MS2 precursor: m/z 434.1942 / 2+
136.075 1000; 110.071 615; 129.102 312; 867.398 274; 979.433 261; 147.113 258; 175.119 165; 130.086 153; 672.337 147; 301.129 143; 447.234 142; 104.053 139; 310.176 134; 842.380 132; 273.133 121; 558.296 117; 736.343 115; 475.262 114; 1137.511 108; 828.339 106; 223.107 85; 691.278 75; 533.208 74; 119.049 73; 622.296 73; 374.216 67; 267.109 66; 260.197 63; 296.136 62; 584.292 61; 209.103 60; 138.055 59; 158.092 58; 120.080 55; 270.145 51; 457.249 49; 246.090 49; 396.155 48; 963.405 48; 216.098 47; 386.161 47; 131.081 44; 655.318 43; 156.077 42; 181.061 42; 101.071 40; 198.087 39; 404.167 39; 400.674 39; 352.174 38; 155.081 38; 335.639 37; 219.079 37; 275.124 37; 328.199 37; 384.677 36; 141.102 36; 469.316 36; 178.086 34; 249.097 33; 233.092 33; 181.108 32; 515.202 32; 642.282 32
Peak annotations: 101.07 imm. Q; 104.05 imm. M; 158.09 y_1-17; 175.12 y_1; 246.09 b_2; 374.22 y_3; 457.25 y_4-18; 475.26 y_4; 558.30 y_5-64; 622.30 y_5; 672.34 y_6-64; 736.34 y_6
Likeliest peptide: MNM(+15.99)TQAR
How sure: 90%
Lower-ranked matches: none
Modified residues: oxidation on M3 | Formula: C32H58N12O12S2 | Matched intensity: 17% | Cleavages seen: 5 of 6 | Observed mass: 866.374 Da | Residues the ladder does not order: Q5-A6

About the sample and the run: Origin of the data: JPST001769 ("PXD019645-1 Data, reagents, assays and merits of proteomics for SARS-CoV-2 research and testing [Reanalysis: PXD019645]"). Proteolysis: trypsin. Instrument | Orbitrap Fusion Lumos.